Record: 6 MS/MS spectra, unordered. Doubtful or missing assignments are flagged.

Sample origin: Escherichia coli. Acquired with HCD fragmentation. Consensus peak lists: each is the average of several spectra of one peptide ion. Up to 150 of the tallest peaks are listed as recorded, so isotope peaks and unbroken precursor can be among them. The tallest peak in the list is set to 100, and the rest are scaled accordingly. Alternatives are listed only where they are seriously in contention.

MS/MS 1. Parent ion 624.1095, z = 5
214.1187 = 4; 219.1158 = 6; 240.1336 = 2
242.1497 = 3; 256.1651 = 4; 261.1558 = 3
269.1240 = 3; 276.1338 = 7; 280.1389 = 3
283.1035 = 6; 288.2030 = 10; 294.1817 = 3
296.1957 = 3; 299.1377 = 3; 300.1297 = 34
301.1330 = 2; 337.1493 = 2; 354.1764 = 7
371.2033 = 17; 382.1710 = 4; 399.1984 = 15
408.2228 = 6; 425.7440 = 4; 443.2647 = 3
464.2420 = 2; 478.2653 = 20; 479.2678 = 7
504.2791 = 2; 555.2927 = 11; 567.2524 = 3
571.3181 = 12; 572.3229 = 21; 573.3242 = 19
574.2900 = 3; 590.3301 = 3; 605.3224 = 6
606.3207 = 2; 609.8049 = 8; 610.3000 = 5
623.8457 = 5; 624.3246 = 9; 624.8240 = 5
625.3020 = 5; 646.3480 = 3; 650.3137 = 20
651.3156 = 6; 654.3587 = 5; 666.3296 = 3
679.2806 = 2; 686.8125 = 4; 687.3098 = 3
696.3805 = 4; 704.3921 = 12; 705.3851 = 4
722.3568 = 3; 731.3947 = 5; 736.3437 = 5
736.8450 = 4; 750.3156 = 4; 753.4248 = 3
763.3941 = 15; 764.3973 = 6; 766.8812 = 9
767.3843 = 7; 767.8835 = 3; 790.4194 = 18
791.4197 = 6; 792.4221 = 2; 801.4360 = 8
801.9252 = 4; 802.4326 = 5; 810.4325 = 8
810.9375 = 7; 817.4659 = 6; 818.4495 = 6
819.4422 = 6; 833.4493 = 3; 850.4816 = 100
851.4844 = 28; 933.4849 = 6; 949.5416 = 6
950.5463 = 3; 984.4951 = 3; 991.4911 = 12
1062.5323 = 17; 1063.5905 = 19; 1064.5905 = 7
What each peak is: 280.14 (b3+) | 382.17 (b8-H2O++) | 464.24 (y9++) | 567.25 (b6+) | 574.29 (y11++) | 609.80 (y12++) | 610.30 (y12++ M+1) | 666.33 (b7+) | 686.81 (b13++) | 687.31 (b13++ M+1) | 736.34 (b14++) | 736.85 (b14++ M+1) | 766.88 (y16++) | 767.38 (y16++ M+1) | 767.88 (y16++ M+2) | 790.42 (y8+) | 791.42 (y8+ M+1) | 792.42 (y8+ M+2) | 984.50 (y10+)
Ranked matches:
1. AHATGEVDDSKFNVLGGSIAYGHPFAATGAR | probable
Explained intensity: 14% | Taxon: Escherichia coli

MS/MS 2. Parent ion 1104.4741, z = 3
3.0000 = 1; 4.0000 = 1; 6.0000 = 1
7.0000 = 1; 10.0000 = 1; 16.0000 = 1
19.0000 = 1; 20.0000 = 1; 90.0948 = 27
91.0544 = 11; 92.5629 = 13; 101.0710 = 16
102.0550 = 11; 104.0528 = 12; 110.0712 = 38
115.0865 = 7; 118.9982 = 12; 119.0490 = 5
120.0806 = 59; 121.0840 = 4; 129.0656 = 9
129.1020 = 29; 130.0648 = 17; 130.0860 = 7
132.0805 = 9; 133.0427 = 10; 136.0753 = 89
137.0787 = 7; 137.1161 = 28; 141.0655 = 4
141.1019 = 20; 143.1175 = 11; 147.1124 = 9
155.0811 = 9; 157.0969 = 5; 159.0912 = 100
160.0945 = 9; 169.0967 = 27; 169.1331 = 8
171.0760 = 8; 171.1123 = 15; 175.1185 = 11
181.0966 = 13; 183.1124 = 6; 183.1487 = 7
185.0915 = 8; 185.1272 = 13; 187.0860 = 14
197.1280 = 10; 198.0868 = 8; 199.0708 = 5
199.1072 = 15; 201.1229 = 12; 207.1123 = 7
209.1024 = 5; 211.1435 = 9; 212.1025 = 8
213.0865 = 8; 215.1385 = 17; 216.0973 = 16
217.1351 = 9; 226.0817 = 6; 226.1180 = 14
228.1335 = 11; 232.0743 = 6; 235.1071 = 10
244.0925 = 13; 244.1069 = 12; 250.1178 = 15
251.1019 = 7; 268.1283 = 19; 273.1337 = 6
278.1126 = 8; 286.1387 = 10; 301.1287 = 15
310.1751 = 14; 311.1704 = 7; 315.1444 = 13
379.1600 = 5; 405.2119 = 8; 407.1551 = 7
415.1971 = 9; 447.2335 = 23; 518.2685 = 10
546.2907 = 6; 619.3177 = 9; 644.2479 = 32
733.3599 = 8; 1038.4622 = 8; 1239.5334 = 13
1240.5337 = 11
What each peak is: 101.07 (a2+) | 102.06 (immonium E) | 104.05 (immonium M) | 110.07 (immonium H) | 120.08 (immonium F) | 121.08 (immonium F M+1) | 129.07 (b2+) | 129.10 (y1-H2O+) | 130.09 (y1-NH3+) | 133.04 (immonium C(cam)) | 136.08 (immonium Y) | 137.08 (immonium Y M+1) | 147.11 (y1+) | 159.09 (immonium W) | 160.09 (immonium W M+1) | 268.13 (PTS-H2O internal) | 286.14 (PTS internal) | 310.18 (y2+) | 315.14 (b3+) | 447.23 (y3+) | 518.27 (y4+) | 546.29 (PTSFL internal) | 619.32 (y5+) | 733.36 (y6+) | 1038.46 (y9+) | 1239.53 (y11+) | 1240.53 (y11+ M+1)
Ranked matches:
1. AGWC(+57.02)ADYN(+0.98)EPTSFLNTMLSNSSMNTAHYK | uncertain
2. AGWC(+57.02)ADYNEPTSFLN(+0.98)TMLSNSSMNTAHYK | uncertain
Too few site-determining ions to place the modification firmly.
Taxon: Escherichia coli

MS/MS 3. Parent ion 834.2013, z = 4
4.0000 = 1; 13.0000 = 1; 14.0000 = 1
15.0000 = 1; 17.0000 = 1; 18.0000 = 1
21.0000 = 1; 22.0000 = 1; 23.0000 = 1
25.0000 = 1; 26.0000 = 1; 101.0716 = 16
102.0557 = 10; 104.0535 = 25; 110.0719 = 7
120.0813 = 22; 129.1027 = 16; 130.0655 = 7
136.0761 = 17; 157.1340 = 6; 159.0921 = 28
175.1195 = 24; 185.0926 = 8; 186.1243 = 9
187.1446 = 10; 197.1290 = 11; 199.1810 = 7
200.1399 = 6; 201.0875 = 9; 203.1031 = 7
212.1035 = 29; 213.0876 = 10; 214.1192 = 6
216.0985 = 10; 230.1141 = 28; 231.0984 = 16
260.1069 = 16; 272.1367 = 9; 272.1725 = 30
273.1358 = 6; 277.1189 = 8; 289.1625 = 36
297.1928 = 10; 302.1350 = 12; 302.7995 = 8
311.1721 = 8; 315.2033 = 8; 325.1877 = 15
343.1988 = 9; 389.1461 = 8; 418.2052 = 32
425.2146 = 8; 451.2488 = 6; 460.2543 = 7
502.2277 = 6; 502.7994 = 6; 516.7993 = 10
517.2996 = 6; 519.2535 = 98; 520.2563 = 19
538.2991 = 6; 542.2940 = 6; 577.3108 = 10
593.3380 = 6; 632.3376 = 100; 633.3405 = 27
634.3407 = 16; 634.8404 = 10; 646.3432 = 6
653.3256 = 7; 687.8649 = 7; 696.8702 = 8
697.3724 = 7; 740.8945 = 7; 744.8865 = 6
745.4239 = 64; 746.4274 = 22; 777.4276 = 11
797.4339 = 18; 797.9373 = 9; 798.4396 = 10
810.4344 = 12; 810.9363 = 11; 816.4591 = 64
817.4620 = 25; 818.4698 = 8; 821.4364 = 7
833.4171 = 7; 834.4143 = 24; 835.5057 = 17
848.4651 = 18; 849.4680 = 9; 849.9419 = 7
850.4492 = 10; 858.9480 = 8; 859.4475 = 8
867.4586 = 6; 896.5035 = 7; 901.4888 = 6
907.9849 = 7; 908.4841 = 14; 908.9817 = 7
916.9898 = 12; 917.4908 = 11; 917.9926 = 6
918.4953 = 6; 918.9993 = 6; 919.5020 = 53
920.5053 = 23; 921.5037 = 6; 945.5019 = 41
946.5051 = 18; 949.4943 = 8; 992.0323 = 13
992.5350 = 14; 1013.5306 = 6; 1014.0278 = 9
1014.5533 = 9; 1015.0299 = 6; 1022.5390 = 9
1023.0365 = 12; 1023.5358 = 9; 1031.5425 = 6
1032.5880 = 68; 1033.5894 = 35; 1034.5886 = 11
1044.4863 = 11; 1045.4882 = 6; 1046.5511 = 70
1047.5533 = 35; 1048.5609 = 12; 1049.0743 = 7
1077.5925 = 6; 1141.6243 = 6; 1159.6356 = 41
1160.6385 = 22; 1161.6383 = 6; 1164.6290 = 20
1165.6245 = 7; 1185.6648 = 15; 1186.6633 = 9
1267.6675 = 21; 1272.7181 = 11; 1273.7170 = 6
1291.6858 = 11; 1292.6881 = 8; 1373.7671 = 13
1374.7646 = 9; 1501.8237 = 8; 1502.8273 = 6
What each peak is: 101.07 (a2+) | 102.06 (immonium E) | 104.05 (immonium M) | 110.07 (immonium H) | 175.12 (y1+) | 185.09 (PS internal) | 186.12 (NV-CO internal) | 201.09 (EA internal) | 203.10 (TE-CO internal) | 212.10 (b3-H2O+) | 213.09 (TE-H2O internal) | 214.12 (NV internal) | 216.10 (TN internal) | 230.11 (b3+) | 231.10 (TE internal) | 260.11 (MQ internal) | 272.14 (y2-NH3+) | 289.16 (y2+) | 302.14 (TEA internal) | 315.20 (a4+) | 325.19 (b4-H2O+) | 343.20 (b4+) | 418.21 (y3+) | 451.25 (b10-H2O++) | 460.25 (b10++) | 502.23 (y4-NH3+) | 516.80 (b11++) | 517.30 (b11++ M+1) | 519.25 (y4+) | 520.26 (y4+ M+1) | 577.31 (PSHLAA internal) | 632.34 (y5+) | 633.34 (y5+ M+1) | 634.34 (y5+ M+2) | 646.34 (b13++) | 687.86 (b14-H2O++) | 696.87 (b14++) | 697.37 (b14++ M+1) | 744.89 (b15-H2O++) | 745.42 (y6+) | 746.43 (y6+ M+1) | 777.43 (b8+) | 810.43 (b16++) | 810.94 (b16++ M+1) | 816.46 (y7+) | 817.46 (y7+ M+1) | 818.47 (y7+ M+2) | 848.47 (b9+) | 849.47 (b9+ M+1) | 858.95 (b17-NH3++) | 859.45 (b17-NH3++ M+1) | 867.46 (b17++) | 901.49 (b10-H2O+) | 907.98 (b18-H2O++) | 908.48 (b18-NH3++) | 908.98 (b18-NH3++ M+1) | 916.99 (b18++) | 917.49 (b18++ M+1) | 917.99 (b18++ M+2) | 918.50 (b18++ M+3) | 919.50 (b10+) | 920.51 (b10+ M+1) | 921.50 (b10+ M+2) | 945.50 (y8+) | 946.51 (y8+ M+1) | 1022.54 (b20-H2O++) | 1023.04 (b20-H2O++ M+1) | 1023.54 (b20-H2O++ M+2) | 1031.54 (b20++) | 1032.59 (b11+) | 1033.59 (b11+ M+1) | 1034.59 (b11+ M+2) | 1046.55 (y9+) | 1047.55 (y9+ M+1) | 1048.56 (y9+ M+2) | 1141.62 (y10-H2O+) | 1159.64 (y10+) | 1160.64 (y10+ M+1) | 1161.64 (y10+ M+2) | 1272.72 (y11+) | 1273.72 (y11+ M+1) | 1291.69 (b13+) | 1292.69 (b13+ M+1) | 1373.77 (y12+) | 1374.76 (y12+ M+1) | 1501.82 (y13+) | 1502.83 (y13+ M+1)
Ranked matches:
1. AGTLPSHLAALMQTNINVQTLLTEAILTENR | secure
Explained intensity: 74%

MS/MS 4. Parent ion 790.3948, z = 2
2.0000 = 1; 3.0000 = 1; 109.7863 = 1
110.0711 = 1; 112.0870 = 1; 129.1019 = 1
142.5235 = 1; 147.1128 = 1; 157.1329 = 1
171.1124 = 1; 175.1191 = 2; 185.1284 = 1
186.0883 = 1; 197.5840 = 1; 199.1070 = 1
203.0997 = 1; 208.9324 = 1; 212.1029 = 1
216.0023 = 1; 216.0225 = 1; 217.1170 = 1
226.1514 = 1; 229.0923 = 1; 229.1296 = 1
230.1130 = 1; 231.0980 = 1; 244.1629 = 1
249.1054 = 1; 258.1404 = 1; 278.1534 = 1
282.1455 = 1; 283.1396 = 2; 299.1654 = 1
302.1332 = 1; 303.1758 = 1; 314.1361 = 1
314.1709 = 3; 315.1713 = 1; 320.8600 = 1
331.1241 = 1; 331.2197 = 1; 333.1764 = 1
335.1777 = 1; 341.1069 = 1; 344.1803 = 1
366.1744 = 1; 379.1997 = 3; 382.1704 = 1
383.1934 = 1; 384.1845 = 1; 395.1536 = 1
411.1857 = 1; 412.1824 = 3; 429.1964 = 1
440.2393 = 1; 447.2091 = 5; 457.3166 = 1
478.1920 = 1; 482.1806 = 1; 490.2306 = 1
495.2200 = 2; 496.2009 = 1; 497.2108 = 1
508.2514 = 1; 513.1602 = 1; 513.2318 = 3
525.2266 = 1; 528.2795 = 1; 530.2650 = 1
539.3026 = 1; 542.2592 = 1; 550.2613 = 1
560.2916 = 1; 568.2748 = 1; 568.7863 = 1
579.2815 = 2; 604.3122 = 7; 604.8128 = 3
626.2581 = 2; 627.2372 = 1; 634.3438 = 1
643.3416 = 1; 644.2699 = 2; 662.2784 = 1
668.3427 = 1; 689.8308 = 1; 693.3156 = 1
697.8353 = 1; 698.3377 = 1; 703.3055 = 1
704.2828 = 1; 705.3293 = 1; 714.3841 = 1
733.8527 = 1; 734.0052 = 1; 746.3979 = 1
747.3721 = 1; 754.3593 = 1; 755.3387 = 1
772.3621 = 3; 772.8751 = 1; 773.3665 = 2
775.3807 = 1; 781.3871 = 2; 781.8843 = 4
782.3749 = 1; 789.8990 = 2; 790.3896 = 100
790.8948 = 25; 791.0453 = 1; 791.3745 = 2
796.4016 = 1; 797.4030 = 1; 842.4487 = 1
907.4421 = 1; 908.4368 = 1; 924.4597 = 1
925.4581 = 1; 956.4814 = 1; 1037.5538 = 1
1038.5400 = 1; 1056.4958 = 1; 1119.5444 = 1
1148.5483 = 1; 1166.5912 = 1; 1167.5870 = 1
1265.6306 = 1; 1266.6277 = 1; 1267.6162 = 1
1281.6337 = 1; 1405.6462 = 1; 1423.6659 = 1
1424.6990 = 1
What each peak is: 110.07 (immonium H) | 112.09 (immonium R-NH3) | 157.13 (a2+) | 175.12 (y1+) | 185.13 (b2+) | 282.15 (b3-NH3+) | 299.17 (b3+) | 303.18 (y2+) | 366.17 (EVH internal) | 440.24 (y3+) | 525.23 (b5-H2O+) | 539.30 (y4+) | 668.34 (y5+) | 689.83 (y11-NH3++) | 781.39 (precursor-H2O++) | 781.88 (precursor-NH3++) | 782.37 (precursor-NH3++ M+1) | 790.39 (precursor++) | 790.89 (precursor++ M+1) | 796.40 (y6+) | 797.40 (y6+ M+1) | 907.44 (y7-NH3+) | 908.44 (y7-NH3+ M+1) | 924.46 (y7+) | 925.46 (y7+ M+1) | 1037.55 (y8+) | 1038.54 (y8+ M+1) | 1148.55 (y9-H2O+) | 1166.59 (y9+) | 1281.63 (y10+) | 1405.65 (b12+)
Ranked matches:
1. ALNN(+0.98)ELQQEVHQR | probable
2. ALN(+0.98)NELQQEVHQR | outside chance
Too few site-determining ions to place the modification firmly.
Explained intensity: 63% | Taxon: Escherichia coli

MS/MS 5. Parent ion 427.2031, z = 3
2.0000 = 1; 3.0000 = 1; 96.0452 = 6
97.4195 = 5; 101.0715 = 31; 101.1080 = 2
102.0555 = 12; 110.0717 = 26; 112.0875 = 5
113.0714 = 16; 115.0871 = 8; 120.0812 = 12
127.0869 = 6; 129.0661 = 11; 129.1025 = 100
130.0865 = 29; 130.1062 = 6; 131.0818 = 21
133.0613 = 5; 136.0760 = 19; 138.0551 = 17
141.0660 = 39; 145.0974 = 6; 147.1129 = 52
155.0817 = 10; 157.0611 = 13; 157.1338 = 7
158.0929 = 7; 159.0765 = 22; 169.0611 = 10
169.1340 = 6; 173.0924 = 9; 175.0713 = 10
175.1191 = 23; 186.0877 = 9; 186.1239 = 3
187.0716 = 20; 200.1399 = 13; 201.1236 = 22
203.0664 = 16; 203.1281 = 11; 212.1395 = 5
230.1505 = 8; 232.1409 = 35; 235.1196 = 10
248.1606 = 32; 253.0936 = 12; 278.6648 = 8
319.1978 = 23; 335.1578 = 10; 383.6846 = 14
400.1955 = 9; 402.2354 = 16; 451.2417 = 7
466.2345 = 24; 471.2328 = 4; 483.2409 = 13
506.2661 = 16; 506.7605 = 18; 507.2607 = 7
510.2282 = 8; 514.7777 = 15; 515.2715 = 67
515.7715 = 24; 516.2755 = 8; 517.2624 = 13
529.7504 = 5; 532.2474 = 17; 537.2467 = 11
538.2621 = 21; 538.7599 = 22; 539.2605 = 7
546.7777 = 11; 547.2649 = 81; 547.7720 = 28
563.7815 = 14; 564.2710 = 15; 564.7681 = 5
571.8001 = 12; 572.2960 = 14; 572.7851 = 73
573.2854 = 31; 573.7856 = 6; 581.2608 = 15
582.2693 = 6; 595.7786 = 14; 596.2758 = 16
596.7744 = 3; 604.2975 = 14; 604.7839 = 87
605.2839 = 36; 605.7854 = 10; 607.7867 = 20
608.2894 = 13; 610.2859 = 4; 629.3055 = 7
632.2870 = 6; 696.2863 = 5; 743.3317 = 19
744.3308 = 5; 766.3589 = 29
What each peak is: 101.07 (immonium Q) | 101.11 (immonium K) | 112.09 (immonium R-NH3) | 129.10 (y1-H2O+) | 130.09 (y1-NH3+) | 130.11 (y1-H2O+ M+1) | 147.11 (y1+) | 159.08 (a2+) | 169.06 (b2-H2O+) | 187.07 (b2+) | 230.15 (y2-H2O+) | 248.16 (y2+) | 319.20 (y3+) | 400.20 (N(+0.98)QR internal) | 402.24 (y4-CH4SO+) | 451.24 (y8-CH4SO++) | 466.23 (y4+) | 471.23 (b4+) | 483.24 (y8++) | 515.27 (y9-CH4SO++) | 515.77 (y9-CH4SO++ M+1) | 516.28 (y9-CH4SO++ M+2) | 517.26 (y5-CH4SO+) | 538.26 (y9-H2O++) | 538.76 (y9-NH3++) | 539.26 (y9-NH3++ M+1) | 547.26 (y9++) | 547.77 (y9++ M+1) | 572.79 (y10-CH4SO++) | 573.29 (y10-CH4SO++ M+1) | 573.79 (y10-CH4SO++ M+2) | 581.26 (y5+) | 582.27 (y5+ M+1) | 595.78 (y10-H2O++) | 596.28 (y10-NH3++) | 596.77 (y10-NH3++ M+1) | 604.78 (y10++) | 605.28 (y10++ M+1) | 605.79 (y10++ M+2) | 632.29 (y6-CH4SO+) | 696.29 (y6+)
Ranked matches:
1. AN(+0.98)QRLDN(+0.98)M(+15.99)ATK | secure
Explained intensity: 57% | Taxon: Escherichia coli

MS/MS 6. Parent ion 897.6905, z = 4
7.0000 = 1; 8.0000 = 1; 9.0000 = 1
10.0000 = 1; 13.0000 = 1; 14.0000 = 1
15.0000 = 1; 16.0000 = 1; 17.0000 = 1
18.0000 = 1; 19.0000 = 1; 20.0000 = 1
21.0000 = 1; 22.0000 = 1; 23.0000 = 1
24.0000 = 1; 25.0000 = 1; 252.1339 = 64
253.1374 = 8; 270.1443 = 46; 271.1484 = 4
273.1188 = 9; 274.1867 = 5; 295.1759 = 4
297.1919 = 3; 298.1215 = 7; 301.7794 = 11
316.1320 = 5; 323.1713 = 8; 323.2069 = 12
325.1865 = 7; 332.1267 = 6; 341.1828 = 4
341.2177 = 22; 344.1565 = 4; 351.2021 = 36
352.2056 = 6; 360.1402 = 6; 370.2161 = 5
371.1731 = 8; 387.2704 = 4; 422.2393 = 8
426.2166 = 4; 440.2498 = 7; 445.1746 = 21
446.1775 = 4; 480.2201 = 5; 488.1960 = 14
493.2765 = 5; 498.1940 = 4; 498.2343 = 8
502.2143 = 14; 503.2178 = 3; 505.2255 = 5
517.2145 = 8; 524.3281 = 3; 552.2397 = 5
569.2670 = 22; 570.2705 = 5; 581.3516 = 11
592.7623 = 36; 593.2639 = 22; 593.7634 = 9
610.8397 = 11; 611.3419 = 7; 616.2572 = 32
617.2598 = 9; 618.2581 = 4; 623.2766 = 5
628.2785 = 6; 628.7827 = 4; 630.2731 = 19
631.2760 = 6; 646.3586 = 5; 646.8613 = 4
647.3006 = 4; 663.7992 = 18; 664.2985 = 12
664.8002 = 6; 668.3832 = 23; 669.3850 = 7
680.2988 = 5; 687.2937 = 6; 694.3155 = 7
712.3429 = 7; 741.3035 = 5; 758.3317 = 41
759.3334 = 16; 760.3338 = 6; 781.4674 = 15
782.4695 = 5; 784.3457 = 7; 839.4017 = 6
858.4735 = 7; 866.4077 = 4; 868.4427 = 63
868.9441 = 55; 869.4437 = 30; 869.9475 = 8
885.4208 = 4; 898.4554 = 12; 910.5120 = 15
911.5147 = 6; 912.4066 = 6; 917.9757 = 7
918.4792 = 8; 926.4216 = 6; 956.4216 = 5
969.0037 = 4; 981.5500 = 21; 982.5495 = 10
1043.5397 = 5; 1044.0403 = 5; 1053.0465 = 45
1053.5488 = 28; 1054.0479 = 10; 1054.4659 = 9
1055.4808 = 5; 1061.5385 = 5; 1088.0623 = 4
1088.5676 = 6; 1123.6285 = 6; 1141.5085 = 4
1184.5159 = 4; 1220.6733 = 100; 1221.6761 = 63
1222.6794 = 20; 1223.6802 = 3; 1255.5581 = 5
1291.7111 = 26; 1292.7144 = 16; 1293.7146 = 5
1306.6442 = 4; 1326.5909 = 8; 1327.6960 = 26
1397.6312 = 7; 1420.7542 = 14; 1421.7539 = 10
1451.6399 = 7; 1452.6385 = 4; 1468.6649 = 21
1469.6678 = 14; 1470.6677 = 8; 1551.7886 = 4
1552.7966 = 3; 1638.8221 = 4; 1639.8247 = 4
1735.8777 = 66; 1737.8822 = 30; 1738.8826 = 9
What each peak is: 273.12 (SNA internal) | 274.19 (y2+) | 298.12 (PSM-H2O internal) | 316.13 (PSM internal) | 332.13 (MEA internal) | 344.16 (SNAA internal) | 360.14 (PMM internal) | 371.17 (b4+) | 387.27 (y3+) | 445.17 (PSME internal) | 446.18 (PSME internal M+1) | 488.20 (PMMQ internal) | 498.23 (PAQSN internal) | 502.21 (b5+) | 503.22 (b5+ M+1) | 524.33 (y4+) | 569.27 (PAQSNA internal) | 570.27 (PAQSNA internal M+1) | 581.35 (y5+) | 610.84 (y12++) | 611.34 (y12++ M+1) | 616.26 (PMMQQ internal) | 617.26 (PMMQQ internal M+1) | 618.26 (PMMQQ internal M+2) | 630.27 (b6+) | 631.28 (b6+ M+1) | 646.36 (y13++) | 646.86 (y13++ M+1) | 668.38 (y6+) | 669.39 (y6+ M+1) | 741.30 (b7-NH3+) | 758.33 (b7+) | 759.33 (b7+ M+1) | 760.33 (b7+ M+2) | 781.47 (y7+) | 782.47 (y7+ M+1) | 868.44 (y17++) | 868.94 (y17++ M+1) | 869.44 (y17++ M+2) | 869.95 (y17++ M+3) | 910.51 (y8+) | 911.51 (y8+ M+1) | 917.98 (y18++) | 918.48 (y18++ M+1) | 926.42 (b9+) | 981.55 (y9+) | 982.55 (y9+ M+1) | 1123.63 (y11+) | 1141.51 (b11+) | 1220.67 (y12+) | 1221.68 (y12+ M+1) | 1222.68 (y12+ M+2) | 1223.68 (y12+ M+3) | 1255.56 (b12+) | 1291.71 (y13+) | 1292.71 (y13+ M+1) | 1293.71 (y13+ M+2) | 1326.59 (b13+) | 1397.63 (b14+) | 1420.75 (y14+) | 1421.75 (y14+ M+1) | 1451.64 (b15-NH3+) | 1452.64 (b15-NH3+ M+1) | 1468.66 (b15+) | 1469.67 (b15+ M+1) | 1470.67 (b15+ M+2) | 1551.79 (y15+) | 1552.80 (y15+ M+1) | 1638.82 (y16+) | 1639.82 (y16+ M+1) | 1735.88 (y17+)
Ranked matches:
1. AAPMMQQPAQSNAAAP(+15.99)ATVPSMEAPAAAEISGHIVR | secure
Explained intensity: 59% | Taxon: Escherichia coli